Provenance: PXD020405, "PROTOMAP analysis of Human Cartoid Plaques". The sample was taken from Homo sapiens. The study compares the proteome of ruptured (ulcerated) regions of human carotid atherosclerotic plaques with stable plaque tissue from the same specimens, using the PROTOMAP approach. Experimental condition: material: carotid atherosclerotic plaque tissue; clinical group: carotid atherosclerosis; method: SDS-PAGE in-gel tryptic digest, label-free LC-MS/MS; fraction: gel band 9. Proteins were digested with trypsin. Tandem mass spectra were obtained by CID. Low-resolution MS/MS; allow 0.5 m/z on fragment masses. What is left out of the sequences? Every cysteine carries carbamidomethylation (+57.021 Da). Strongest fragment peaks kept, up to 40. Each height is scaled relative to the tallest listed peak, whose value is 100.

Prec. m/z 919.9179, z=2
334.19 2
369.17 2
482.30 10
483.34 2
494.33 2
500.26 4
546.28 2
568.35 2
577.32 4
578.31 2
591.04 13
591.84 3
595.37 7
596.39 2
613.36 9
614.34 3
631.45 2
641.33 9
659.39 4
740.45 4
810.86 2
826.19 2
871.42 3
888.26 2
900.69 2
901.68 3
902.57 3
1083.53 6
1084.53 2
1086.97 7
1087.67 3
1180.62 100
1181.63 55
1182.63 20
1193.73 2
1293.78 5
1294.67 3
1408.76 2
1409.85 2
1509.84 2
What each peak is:
mz,ion
577.32,y4
740.45,y5
871.42,y6
1083.53,y8
1180.62,y9
591.04,y9^2
1293.78,y10
546.28,b5
659.39,b6
641.33,b6-H2O
631.45,a6
578.31,y4 isotope
1084.53,y8 isotope
1181.63,y9 isotope
1294.67,y10 isotope
Ranking:
1. ISETS[Formyl]LPPDMYECLR (likely, 65%)
2. [Formyl]-ISETSLPPDMYECLR (long shot, 10%)
3. ISET[Formyl]SLPPDMYECLR (long shot, 10%)
4. another sequence or form (long shot, 15%)
Source protein: Lumican (LUM, P51884); Protein positions: 316-330; Species: Homo sapiens; Measured neutral mass: 1837.821 Da